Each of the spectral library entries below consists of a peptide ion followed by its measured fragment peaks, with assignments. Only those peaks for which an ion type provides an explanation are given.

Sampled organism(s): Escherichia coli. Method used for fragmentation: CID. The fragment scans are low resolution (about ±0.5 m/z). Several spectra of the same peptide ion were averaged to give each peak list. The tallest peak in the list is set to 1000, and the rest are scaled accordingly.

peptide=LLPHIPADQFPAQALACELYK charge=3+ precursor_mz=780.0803
(493.40, 56) [b9^2+] (566.80, 323) [b10^2+] (574.40, 99) [b5] (604.10, 1000) [y11^2+] (615.60, 67) [b11^2+]
(651.10, 108) [b12^2+] (655.40, 224) [y5] (656.40, 78) [y5 isotope] (677.50, 211) [y12^2+] (704.90, 83) [y19^3+]
(715.10, 259) [b13^2+] (726.40, 323) [y6] (727.50, 131) [y6 isotope] (750.70, 578) [b14^2+] (807.10, 180) [b15^2+]
(839.50, 316) [y7] (840.50, 139) [y7 isotope] (842.50, 228) [b16^2+] (883.30, 209) [y16^2+] (894.00, 57) [b17^2+]
(910.50, 250) [y8] (911.50, 116) [y8 isotope] (958.80, 78) [b18^2+] (985.50, 178) [b9] (986.50, 105) [b9 isotope]
(1038.50, 131) [y9] (1039.60, 72) [y9 isotope] (1056.90, 166) [y19^2+] (1096.80, 177) [b20^2+] (1109.60, 72) [y10]
(1132.60, 601) [b10] (1133.60, 346) [b10 isotope] (1206.50, 493) [y11] (1207.60, 292) [y11 isotope]
Probability correct: 99%

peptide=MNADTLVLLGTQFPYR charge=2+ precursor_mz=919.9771
(435.30, 230) [y3] (582.30, 524) [y4] (583.30, 116) [y4 isotope] (728.30, 96) [b7-17] (745.30, 120) [b7]
(811.50, 275) [y6] (812.40, 112) [y6 isotope] (840.30, 74) [b8-18] (841.40, 98) [b8-17] (858.40, 120) [b8]
(868.40, 1000) [y7] (869.50, 256) [y7 isotope] (954.40, 127) [b9-17] (963.50, 59) [y8-18] (971.50, 321) [b9]
(972.50, 117) [b9 isotope] (981.50, 307) [y8] (982.50, 143) [y8 isotope] (1011.50, 63) [b10-17] (1028.50, 154) [b10]
(1029.50, 75) [b10 isotope] (1076.60, 107) [y9-18] (1094.60, 370) [y9] (1111.60, 59) [b11-18] (1193.60, 106) [y10]
(1194.50, 79) [y10 isotope] (1257.50, 270) [b12] (1258.50, 87) [b12 isotope]
Probability correct: 99%

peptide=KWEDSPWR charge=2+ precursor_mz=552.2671
(175.20, 63) [y1] (297.30, 49) [b2-18] (298.20, 173) [b2-17] (315.20, 47) [b2] (361.20, 37) [y2]
(426.30, 34) [b3-18] (427.30, 42) [b3-17] (444.30, 50) [b3] (458.30, 93) [y3] (459.40, 29) [y3 isotope]
(488.40, 39) [y7^2+] (527.30, 89) [y4-18] (528.30, 133) [y4-17] (529.40, 39) [y4-17 isotope] (541.20, 30) [b4-18]
(542.30, 105) [b4-17] (545.30, 153) [y4] (628.30, 16) [b5-18] (642.30, 20) [y5-18] (646.30, 17) [b5]
(660.30, 251) [y5] (661.40, 84) [y5 isotope] (771.40, 42) [y6-18] (789.40, 510) [y6] (790.40, 210) [y6 isotope]
(929.50, 28) [b7] (957.40, 35) [y7-18] (975.40, 1000) [y7] (976.40, 491) [y7 isotope]
Probability correct: 99%

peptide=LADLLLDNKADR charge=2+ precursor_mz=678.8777
(300.20, 210) [b3] (361.20, 78) [y3] (385.20, 85) [a4] (395.30, 58) [b4-18] (413.30, 166) [b4]
(416.20, 73) [y7^2+] (473.20, 84) [y8^2+] (489.40, 91) [y4] (498.40, 135) [a5] (508.20, 71) [b5-18]
(526.30, 209) [b5] (527.40, 68) [b5 isotope] (529.30, 519) [y9^2+] (586.80, 535) [y10^2+] (603.40, 631) [y5]
(604.40, 117) [y5 isotope] (622.50, 268) [y11^2+] (639.50, 101) [b6] (670.10, 658) [precursor-18^2+] (701.40, 62) [y6-17]
(718.50, 706) [y6] (719.50, 140) [y6 isotope] (754.30, 88) [b7] (814.50, 96) [y7-17] (831.40, 1000) [y7]
(832.50, 353) [y7 isotope] (944.40, 462) [y8] (945.50, 152) [y8 isotope] (1172.80, 71) [y10] (1182.50, 310) [b11]
(1183.40, 128) [b11 isotope]
Probability correct: 99%

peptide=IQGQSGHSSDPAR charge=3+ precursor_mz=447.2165
(225.20, 29) [b2-17] (242.10, 56) [b2] (343.20, 150) [y3] (499.30, 85) [b10^2+] (540.90, 96) [y11-18^2+]
(549.80, 1000) [y11^2+] (613.90, 129) [y12^2+]
Probability correct: 99%